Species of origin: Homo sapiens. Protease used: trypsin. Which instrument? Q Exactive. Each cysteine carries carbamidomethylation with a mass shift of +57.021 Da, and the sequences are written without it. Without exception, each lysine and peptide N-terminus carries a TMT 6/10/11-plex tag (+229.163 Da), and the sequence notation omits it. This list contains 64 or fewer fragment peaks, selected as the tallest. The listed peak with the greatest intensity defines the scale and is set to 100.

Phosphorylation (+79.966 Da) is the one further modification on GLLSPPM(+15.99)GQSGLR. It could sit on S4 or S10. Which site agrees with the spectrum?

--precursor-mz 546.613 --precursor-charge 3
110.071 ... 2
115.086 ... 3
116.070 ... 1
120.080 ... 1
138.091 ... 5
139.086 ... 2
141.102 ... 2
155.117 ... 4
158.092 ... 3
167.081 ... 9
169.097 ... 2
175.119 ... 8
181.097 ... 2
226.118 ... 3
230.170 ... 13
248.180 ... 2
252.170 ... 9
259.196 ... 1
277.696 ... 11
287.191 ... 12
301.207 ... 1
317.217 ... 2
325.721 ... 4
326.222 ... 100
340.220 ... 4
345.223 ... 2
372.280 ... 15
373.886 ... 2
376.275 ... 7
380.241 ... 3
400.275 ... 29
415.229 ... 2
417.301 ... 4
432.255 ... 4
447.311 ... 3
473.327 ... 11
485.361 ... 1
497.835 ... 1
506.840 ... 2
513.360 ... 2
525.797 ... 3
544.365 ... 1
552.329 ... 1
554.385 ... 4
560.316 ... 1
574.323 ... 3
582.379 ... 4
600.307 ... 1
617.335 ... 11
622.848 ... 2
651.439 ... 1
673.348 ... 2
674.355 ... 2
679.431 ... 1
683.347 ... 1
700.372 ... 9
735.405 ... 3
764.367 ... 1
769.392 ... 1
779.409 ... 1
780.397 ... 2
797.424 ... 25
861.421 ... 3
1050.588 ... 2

With the modification at S4, the peptide reads GLLS(+79.97)PPM(+15.99)GQSGLR. With the modification on S4 there is a fit to y4 at 432.255, y6 at 617.335 and y8 at 861.421; with it on S10 there is not.

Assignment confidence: 99%
Fragment assignments: 158.092 is y1-NH3 | 175.119 is y1 | 230.170 is tag ion | 259.196 is a1 | 287.191 is b1 | 345.223 is y3 | 372.280 is a2 | 400.275 is b2 | 415.229 is y4-NH3 | 432.255 is y4 | 485.361 is a3 | 513.360 is b3 | 560.316 is y5 | 582.379 is b4-H3PO4 | 600.307 is y6-NH3 | 617.335 is y6 | 679.431 is b5-H3PO4 | 700.372 is y7-CH4SO | 764.367 is y7 | 797.424 is y8-CH4SO | 861.421 is y8